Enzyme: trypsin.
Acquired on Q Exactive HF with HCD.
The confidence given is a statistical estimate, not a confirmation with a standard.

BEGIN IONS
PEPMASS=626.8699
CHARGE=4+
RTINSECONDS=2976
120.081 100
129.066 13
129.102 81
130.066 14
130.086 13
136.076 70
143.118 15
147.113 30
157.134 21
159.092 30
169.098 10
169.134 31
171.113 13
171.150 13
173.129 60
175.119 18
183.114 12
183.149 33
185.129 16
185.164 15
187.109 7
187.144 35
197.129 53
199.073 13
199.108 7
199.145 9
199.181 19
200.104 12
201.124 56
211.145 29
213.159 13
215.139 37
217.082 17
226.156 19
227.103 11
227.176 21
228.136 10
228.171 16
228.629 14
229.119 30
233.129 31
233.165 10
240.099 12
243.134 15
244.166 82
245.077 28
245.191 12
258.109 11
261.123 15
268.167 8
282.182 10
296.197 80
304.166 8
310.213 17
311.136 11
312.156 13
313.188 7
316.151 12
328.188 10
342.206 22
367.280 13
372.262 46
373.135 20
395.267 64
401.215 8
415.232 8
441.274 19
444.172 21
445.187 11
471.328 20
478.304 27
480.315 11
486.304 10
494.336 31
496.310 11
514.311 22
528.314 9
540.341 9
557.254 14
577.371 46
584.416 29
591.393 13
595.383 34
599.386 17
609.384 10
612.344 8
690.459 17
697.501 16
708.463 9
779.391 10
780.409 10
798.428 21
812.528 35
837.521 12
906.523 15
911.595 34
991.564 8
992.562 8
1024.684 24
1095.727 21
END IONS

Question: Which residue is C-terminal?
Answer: It is lysine (K).

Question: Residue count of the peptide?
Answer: The peptide is 23 residues long.

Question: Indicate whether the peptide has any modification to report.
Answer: No, none.

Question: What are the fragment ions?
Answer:
m/z 147.113: y1
m/z 244.166: y2
m/z 372.262: y3
m/z 471.328: y4
m/z 584.416: y5
m/z 697.501: y6
m/z 812.528: y7
m/z 911.595: y8
m/z 1024.684: y9
m/z 1095.727: y10
m/z 197.129: b2
m/z 296.197: b3
m/z 395.267: b4
m/z 494.336: b5
m/z 595.383: b6
m/z 708.463: b7
m/z 837.521: b8
m/z 129.102: y1-H2O
m/z 130.086: y1-NH3
m/z 226.156: y2-H2O
m/z 577.371: b6-H2O
m/z 690.459: b7-H2O
m/z 906.523: b9-H2O
m/z 169.134: a2
m/z 313.188: internal QAL
m/z 316.151: internal SLD
m/z 328.188: internal LVD
m/z 342.206: internal DIL
m/z 373.135: internal DEQ
m/z 441.274: internal LVDI
m/z 444.172: internal DEQA

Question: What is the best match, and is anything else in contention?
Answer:
  VPVVVTLESLDEQALVDILVKPK, secure

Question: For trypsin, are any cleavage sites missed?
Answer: Zero missed sites.

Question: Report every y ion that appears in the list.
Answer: y1, y2, y3, y4, y5, y6, y7, y8, y9 and y10.